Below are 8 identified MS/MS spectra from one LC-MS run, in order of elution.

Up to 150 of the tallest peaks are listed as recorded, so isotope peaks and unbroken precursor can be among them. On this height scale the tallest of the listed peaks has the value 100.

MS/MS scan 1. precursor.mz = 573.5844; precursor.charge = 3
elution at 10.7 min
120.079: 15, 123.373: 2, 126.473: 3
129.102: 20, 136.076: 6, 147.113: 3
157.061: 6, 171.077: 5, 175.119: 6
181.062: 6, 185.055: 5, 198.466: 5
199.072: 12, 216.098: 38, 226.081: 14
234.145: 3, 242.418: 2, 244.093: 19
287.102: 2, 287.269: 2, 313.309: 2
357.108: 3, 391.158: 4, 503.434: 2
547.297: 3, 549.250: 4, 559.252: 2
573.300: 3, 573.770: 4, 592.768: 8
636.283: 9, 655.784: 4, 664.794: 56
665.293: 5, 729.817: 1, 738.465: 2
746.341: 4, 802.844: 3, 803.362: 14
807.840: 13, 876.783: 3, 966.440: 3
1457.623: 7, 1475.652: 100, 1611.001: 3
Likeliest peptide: NEFGSSNYGSEESRR - 99%
Matched intensity: 74%
Protein: Uncharacterized protein (SMACR_00823, A0A8S9A2A6)
Assigned peaks: 1475.65 is y13, 664.79 is y12++, 216.10 is a2, 244.09 is b2, 120.08 is imm F, 226.08 is b2-H2O, 803.36 is y7-NH3, 636.28 is y11++, 592.77 is y10++, 1457.62 is y13-H2O, 136.08 is imm Y, 175.12 is y1, 665.29 is y12++ isotope, 391.16 is b3, 655.78 is y12-H2O++, 549.25 is y9++, 746.34 is y6-NH3, 966.44 is y8-NH3, 802.84 is y14++, 547.30 is y4, 729.82 is y13-NH3++

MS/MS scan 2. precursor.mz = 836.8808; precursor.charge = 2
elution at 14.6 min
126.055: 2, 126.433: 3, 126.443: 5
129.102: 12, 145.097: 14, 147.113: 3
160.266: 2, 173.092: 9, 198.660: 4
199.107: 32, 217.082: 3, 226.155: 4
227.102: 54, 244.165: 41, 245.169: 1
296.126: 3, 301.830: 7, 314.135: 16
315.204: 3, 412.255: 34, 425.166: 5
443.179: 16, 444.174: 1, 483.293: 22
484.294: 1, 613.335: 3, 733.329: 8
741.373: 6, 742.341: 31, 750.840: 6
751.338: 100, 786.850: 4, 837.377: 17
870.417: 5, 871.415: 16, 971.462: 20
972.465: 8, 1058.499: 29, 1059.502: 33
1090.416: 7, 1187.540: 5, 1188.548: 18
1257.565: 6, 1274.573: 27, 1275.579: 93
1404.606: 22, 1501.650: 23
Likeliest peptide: TAPESESTEEEAPAPK - 99%
Matched intensity: 41%
Protein: Involucrin repeat protein (SMACR_04816, A0A8S8ZXQ8)
Assigned peaks: 244.17 is y2, 412.26 is y4, 1059.50 is y10 isotope, 1058.50 is y10, 1274.57 is y12, 483.29 is y5, 971.46 is y9, 314.14 is internal PES, 443.18 is internal PESE, 145.10 is a2, 129.10 is y1-H2O, 173.09 is b2, 972.47 is y9 isotope, 741.37 is y7, 750.84 is y14++, 1257.57 is y12-NH3, 1187.54 is y11, 870.42 is y8, 226.16 is y2-H2O, 315.20 is y3, 296.13 is internal PES-H2O, 147.11 is y1, 245.17 is y2 isotope, 484.29 is y5 isotope

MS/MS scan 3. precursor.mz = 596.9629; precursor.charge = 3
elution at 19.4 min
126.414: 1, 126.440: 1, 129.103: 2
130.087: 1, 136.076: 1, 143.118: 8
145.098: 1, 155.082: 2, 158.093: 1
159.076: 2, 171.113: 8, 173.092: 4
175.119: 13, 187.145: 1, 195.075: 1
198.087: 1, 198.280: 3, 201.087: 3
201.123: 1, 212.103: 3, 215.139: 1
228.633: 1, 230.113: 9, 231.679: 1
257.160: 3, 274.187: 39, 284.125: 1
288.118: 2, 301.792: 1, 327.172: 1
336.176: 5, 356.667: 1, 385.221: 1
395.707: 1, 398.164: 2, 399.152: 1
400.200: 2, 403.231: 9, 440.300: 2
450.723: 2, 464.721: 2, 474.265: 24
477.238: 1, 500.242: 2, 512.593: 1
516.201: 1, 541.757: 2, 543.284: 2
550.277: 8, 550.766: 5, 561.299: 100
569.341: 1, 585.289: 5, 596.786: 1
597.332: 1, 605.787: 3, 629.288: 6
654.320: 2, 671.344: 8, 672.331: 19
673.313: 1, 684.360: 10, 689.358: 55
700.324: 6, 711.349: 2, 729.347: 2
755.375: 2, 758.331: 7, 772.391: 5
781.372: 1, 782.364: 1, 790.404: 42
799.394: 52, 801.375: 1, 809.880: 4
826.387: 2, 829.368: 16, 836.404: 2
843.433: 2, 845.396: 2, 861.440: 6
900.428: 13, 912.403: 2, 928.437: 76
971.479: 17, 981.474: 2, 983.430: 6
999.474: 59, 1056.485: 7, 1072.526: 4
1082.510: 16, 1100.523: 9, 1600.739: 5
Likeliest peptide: VAIREDDEATQSAEVR - 99%
Matched intensity: 85%
Protein: Uncharacterized protein (SMACR_07231, A0A8S8ZR23)
Assigned peaks: 561.30 is y5, 928.44 is b8, 999.47 is b9, 689.36 is y6, 799.39 is b7, 790.40 is y7, 274.19 is y2, 474.27 is y4, 672.33 is y6-NH3, 971.48 is a9, 1082.51 is b10-H2O, 175.12 is y1, 684.36 is b6, 1100.52 is b10, 403.23 is y3, 230.11 is internal TQ, 171.11 is b2, 143.12 is a2, 671.34 is y6-H2O, 861.44 is y8, 1600.74 is y14-H2O, 336.18 is y6-H2O++, 550.77 is b10++, 772.39 is y7-H2O, 809.88 is y14++, 1072.53 is a10, 173.09 is internal AT, 257.16 is y2-NH3, 212.10 is internal TQ-H2O, 201.09 is internal EA, 605.79 is b11-H2O++, 845.40 is y15++, 981.47 is b9-H2O, 440.30 is b4, 288.12 is internal SAE, 543.28 is y5-H2O, 843.43 is y8-H2O, 155.08 is internal AT-H2O, 159.08 is internal SA, 836.40 is y15-H2O++, 464.72 is b8++, 400.20 is b7++, 500.24 is b9++, 541.76 is b10-H2O++, 569.34 is b5, 782.36 is b7-NH3, 395.71 is y7++, 516.20 is internal REDD, 801.38 is y14-NH3++, 385.22 is y3-H2O, 228.63 is y4-H2O++, 145.10 is internal AT-CO, 158.09 is y1-NH3

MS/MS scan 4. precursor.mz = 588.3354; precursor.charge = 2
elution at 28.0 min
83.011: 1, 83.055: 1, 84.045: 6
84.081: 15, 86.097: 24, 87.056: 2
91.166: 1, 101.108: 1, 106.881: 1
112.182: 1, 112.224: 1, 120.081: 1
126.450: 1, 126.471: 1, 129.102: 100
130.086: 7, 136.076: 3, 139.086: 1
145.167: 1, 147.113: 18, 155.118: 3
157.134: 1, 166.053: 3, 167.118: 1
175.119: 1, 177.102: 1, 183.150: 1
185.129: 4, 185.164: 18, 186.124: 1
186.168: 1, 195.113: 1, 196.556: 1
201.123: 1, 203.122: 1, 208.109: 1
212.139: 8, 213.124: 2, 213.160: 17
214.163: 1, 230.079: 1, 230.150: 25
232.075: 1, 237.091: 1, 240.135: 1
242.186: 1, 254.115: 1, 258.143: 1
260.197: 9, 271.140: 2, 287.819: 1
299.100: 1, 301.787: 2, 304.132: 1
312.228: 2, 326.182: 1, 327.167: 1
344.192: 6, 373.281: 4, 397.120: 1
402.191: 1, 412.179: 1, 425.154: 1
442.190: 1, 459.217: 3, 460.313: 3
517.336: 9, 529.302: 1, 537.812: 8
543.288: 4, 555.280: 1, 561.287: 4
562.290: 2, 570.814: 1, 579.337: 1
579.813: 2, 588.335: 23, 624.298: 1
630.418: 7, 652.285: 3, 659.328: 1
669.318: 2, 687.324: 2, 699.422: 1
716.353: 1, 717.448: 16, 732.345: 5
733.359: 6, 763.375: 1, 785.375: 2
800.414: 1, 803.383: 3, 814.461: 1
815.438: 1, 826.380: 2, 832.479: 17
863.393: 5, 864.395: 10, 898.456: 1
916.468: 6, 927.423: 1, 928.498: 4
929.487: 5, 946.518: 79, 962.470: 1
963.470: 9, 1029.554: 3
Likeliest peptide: TKNDSLGSLLK - 99%
Matched intensity: 74%
Protein: NEDD8-activating enzyme E1 regulatory subunit (SMACR_03792, A0A8S9A5Z7)
Assigned peaks: 129.10 is y1-H2O, 946.52 is y9, 230.15 is b2, 86.10 is imm L/I, 588.34 is prec++, 147.11 is y1, 832.48 is y8, 717.45 is y7, 84.08 is imm K-NH3, 260.20 is y2, 517.34 is y5, 212.14 is b2-H2O, 537.81 is y10++, 130.09 is y1-NH3, 630.42 is y6, 344.19 is b3, 916.47 is b9, 929.49 is y9-NH3, 928.50 is y9-H2O, 373.28 is y3, 1029.55 is b10, 460.31 is y4, 459.22 is b4, 803.38 is b8, 213.12 is b2-NH3, 785.38 is b8-H2O, 579.81 is prec-NH3++, 87.06 is imm N, 327.17 is b3-NH3, 326.18 is b3-H2O, 529.30 is y10-NH3++, 258.14 is internal SLG, 579.34 is prec-H2O++, 815.44 is y8-NH3, 659.33 is b6, 814.46 is y8-H2O, 242.19 is y2-H2O, 898.46 is b9-H2O, 240.14 is internal SLG-H2O, 716.35 is b7, 402.19 is b8++, 101.11 is imm K, 442.19 is b4-NH3, 230.08 is internal ND, 201.12 is internal SL

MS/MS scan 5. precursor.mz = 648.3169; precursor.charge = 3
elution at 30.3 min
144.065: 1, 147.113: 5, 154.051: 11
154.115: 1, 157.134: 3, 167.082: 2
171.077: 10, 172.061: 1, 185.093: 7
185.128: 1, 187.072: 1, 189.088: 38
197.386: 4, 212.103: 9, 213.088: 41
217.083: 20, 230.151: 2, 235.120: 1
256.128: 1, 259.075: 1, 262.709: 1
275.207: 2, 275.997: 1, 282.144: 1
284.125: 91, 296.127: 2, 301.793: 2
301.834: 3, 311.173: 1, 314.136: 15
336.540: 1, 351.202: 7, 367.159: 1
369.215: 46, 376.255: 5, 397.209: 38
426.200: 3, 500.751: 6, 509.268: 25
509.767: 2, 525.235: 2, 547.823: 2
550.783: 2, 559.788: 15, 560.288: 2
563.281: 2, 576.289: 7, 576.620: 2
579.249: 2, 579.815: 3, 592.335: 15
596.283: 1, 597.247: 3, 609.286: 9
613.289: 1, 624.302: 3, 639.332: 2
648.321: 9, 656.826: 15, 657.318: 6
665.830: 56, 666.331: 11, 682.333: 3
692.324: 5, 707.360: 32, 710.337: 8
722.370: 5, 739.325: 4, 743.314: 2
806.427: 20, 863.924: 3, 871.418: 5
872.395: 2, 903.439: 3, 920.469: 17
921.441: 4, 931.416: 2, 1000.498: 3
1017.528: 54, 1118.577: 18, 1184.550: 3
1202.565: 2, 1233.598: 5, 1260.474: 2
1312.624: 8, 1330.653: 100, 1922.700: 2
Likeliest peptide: SEPDAIPDTPNVDSETKK - 90%
Matched intensity: 83%
Protein: MON2 protein (SMACR_03354, A0A8S8ZKV0)
Assigned peaks: 1330.65 is y12, 284.13 is internal PDA, 665.83 is y12++, 1017.53 is y9, 213.09 is internal PD, 397.21 is internal PDAI, 189.09 is a2, 707.36 is y6, 509.27 is y9++, 806.43 is y7, 217.08 is b2, 1118.58 is y10, 920.47 is y8, 559.79 is y10++, 314.14 is b3, 656.83 is y12-H2O++, 592.34 is y5, 666.33 is y12++ isotope, 212.10 is internal PN, 609.29 is internal PDAIPD, 1312.62 is y12-H2O, 710.34 is b7, 576.29 is y16+++, 185.09 is internal PD-CO, 657.32 is y12-NH3++, 500.75 is y9-NH3++, 692.32 is b7-H2O, 1233.60 is y11, 376.26 is y3, 147.11 is y1, 722.37 is y13++, 1000.50 is y9-NH3, 903.44 is y8-NH3, 426.20 is internal PNVD, 863.92 is y16++, 157.13 is internal AI-CO, 624.30 is internal PDTPNV, 550.78 is y10-H2O++, 509.77 is y9++ isotope, 275.21 is y2, 525.24 is internal PDTPN, 560.29 is y10++ isotope, 296.13 is b3-H2O, 576.62 is y16+++ isotope, 230.15 is internal TK, 185.13 is internal AI, 613.29 is b6, 187.07 is internal DA, 311.17 is internal PNV

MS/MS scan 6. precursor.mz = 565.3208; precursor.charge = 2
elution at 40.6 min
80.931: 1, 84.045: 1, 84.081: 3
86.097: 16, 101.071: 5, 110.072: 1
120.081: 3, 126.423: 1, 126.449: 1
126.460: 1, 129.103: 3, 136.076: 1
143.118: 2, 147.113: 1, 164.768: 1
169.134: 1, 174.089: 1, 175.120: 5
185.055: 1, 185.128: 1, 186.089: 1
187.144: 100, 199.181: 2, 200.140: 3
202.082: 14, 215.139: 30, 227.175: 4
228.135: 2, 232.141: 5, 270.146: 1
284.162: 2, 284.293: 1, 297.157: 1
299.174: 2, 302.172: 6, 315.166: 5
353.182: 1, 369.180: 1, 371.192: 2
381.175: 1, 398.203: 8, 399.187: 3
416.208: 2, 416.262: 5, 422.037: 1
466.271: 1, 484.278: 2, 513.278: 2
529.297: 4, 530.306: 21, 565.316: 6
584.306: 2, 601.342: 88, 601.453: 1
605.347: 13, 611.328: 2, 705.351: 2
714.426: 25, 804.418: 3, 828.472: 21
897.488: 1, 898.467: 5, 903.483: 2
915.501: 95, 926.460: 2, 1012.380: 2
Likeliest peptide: TLSNIANLAGR - 99%
Matched intensity: 86%
Protein: EDC4-like protein pdc1 beta-propeller domain-containing protein (SMACR_04128, A0A8S8ZG54)
Assigned peaks: 187.14 is a2, 915.50 is y9, 601.34 is y6, 215.14 is b2, 714.43 is y7, 530.31 is y5, 828.47 is y8, 86.10 is imm L/I, 202.08 is internal SN, 398.20 is b4-H2O, 302.17 is b3, 565.32 is prec++, 898.47 is y9-NH3, 232.14 is y2, 416.26 is y4, 175.12 is y1, 315.17 is internal LSN, 529.30 is b5, 399.19 is b4-NH3, 200.14 is internal NI-CO, 284.16 is b3-H2O, 299.17 is internal NIA, 513.28 is y5-NH3, 228.14 is internal NI, 897.49 is y9-H2O, 297.16 is internal LSN-H2O, 185.13 is internal IA, 186.09 is internal AN, 174.09 is internal SN-CO

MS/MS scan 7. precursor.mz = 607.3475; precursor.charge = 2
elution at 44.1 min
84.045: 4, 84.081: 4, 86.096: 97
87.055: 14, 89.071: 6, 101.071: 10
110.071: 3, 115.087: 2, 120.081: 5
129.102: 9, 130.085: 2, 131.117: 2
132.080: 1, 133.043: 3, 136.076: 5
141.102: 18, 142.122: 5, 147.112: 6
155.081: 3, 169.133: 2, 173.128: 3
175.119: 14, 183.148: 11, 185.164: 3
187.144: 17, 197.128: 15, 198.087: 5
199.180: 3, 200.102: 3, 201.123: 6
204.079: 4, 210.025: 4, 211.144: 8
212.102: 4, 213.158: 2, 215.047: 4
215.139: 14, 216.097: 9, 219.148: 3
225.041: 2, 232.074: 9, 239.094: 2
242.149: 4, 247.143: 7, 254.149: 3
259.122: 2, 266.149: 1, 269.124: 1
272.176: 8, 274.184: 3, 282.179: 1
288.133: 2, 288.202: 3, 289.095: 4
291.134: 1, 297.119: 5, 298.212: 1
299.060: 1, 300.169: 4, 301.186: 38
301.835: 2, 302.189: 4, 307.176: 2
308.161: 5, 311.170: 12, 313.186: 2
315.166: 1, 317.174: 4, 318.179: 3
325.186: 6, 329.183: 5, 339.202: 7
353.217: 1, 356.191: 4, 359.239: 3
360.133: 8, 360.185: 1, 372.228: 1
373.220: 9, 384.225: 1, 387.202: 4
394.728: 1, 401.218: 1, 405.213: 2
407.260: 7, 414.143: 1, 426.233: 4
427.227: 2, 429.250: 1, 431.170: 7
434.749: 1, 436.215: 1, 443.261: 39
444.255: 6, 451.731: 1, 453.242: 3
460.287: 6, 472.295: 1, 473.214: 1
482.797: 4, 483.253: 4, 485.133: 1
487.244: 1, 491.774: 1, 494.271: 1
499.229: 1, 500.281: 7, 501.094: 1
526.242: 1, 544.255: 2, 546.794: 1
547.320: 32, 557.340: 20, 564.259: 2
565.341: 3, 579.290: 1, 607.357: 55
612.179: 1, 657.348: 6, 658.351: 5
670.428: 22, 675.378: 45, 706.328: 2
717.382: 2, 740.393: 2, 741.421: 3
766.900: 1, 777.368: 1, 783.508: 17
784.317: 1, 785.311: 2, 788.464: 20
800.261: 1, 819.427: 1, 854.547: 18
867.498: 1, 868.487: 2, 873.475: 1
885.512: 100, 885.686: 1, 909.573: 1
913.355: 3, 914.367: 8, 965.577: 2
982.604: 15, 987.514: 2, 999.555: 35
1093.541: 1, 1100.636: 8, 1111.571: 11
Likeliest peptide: ITNPLQSTALR - 99%
Matched intensity: 55%
Protein: Uncharacterized protein (SMACR_00345, A0A8S8ZCJ5)
Assigned peaks: 885.51 is y8, 86.10 is imm L/I, 675.38 is y6, 443.26 is y8++, 301.19 is a3, 999.56 is y9, 547.32 is y5, 788.46 is y7, 187.14 is a2, 197.13 is b2-H2O, 215.14 is b2, 87.06 is imm N, 175.12 is y1, 311.17 is b3-H2O, 183.15 is internal PL-CO, 101.07 is imm Q, 216.10 is internal TN, 211.14 is internal PL, 500.28 is y9++, 339.20 is internal PLQ, 460.29 is y4, 325.19 is internal NPL, 198.09 is internal TN-H2O, 329.18 is b3, 212.10 is internal NP, 426.23 is b4, 84.05 is imm Q-NH3, 302.19 is a3 isotope, 242.15 is internal LQ, 453.24 is internal NPLQ, 359.24 is y3, 288.20 is y2, 868.49 is y8-NH3, 434.75 is y8-NH3++, 867.50 is y8-H2O, 491.77 is y9-NH3++
Looks chimeric with: AC(cam)QALILAPTR/2 at m/z 607.34, with 232.07 is b2, 360.13 is b3, 373.22 is y3, 431.17 is b4, 444.26 is y4, 544.26 is b5, 557.34 is y5, 670.43 is y6, 783.51 is y7, 854.55 is y8, 982.60 is y9

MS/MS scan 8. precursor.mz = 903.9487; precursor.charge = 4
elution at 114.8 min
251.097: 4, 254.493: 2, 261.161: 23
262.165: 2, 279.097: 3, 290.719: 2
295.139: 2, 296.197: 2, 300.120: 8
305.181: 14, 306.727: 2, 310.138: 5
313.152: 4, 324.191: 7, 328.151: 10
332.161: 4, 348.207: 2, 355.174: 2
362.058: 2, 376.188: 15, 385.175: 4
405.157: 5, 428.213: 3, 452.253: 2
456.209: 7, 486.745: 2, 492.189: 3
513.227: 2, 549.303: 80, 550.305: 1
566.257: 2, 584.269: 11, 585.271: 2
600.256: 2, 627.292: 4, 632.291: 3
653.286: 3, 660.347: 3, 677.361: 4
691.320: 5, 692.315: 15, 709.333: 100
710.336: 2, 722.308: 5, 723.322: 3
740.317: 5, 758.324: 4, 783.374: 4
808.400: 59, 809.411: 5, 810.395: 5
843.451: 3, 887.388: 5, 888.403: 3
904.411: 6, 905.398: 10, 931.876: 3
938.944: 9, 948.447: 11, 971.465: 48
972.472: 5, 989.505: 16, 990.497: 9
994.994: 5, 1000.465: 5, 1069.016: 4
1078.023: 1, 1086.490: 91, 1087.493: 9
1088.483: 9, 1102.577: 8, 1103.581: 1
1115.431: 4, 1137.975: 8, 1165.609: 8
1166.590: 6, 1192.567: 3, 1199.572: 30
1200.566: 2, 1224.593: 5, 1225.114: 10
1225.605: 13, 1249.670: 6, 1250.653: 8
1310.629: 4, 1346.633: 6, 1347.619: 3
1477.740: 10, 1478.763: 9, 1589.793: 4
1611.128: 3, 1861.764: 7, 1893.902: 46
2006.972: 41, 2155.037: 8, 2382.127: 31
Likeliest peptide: FIPTEGAGASSFPSQPLHTVEIFLDYVC(cam)PFSAK - 90%
Matched intensity: 61%
Protein: Thioredoxin-like fold domain-containing protein (SMACR_05813, A0A8S8ZGF2)
Assigned peaks: 709.33 is y6, 1086.49 is y9, 549.30 is y5, 808.40 is y7, 971.47 is y8, 2006.97 is b20-H2O, 1199.57 is y10, 261.16 is b2, 376.19 is internal FLD, 692.32 is y6-NH3, 305.18 is y3, 328.15 is internal PTE, 1087.49 is y9 isotope, 456.21 is internal PTEGA, 1346.63 is y11, 405.16 is internal C(cam)PF, 310.14 is internal PTE-H2O, 691.32 is y6-H2O, 972.47 is y8 isotope, 1000.47 is b11-H2O, 332.16 is internal SFP, 677.36 is internal PLHTVE, 1069.02 is b21-NH3++, 313.15 is internal PSQ, 279.10 is internal DY, 660.35 is internal PSQPLH, 492.19 is internal C(cam)PFS, 1200.57 is y10 isotope, 452.25 is y4, 355.17 is y6++, 513.23 is internal PTEGAG, 710.34 is y6 isotope, 295.14 is internal PSQ-H2O, 262.17 is b2 isotope, 550.31 is y5 isotope

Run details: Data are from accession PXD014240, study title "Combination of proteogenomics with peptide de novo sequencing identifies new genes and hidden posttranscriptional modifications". Sample from Sordaria macrospora. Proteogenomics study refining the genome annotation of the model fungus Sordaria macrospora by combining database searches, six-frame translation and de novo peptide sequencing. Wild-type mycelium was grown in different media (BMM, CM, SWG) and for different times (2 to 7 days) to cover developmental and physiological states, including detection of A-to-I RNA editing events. The sample: strain: R19027 (wild type); genotype: wild type; genome: PRJNA391581; material: mycelium; time: 7 days; medium: BMM liquid medium; method: trypsin digestion, pH 8. Protein digestion was performed with trypsin.